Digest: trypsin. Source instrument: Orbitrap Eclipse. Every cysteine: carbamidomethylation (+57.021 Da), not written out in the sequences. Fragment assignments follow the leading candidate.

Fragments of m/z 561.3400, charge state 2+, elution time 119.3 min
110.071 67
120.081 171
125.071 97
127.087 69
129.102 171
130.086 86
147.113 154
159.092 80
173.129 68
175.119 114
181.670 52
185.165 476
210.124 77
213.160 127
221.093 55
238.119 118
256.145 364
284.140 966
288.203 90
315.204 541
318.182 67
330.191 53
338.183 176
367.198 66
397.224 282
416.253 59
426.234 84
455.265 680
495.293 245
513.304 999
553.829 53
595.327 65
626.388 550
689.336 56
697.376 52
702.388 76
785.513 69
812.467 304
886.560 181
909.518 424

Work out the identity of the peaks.
147.113 y(1) +K, 315.204 y(3) +PA, 416.253 y(4) +T, 513.304 y(5) +P, 626.388 y(6) +I, 812.467 y(7) +W, 909.518 y(8) +P, 455.265 y(8)^2, 213.160 b(2) +VL, 129.102 y(1)-H2O, 130.086 y(1)-NH3, 495.293 y(5)-H2O, 185.165 a(2), 256.145 internal PW-CO, 284.140 internal PW, 367.198 internal PTPA, 397.224 internal LPW, 595.327 internal PWIPT, 159.092 Imm-W

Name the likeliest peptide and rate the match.
VLPWIPTPAK
Reliability: confident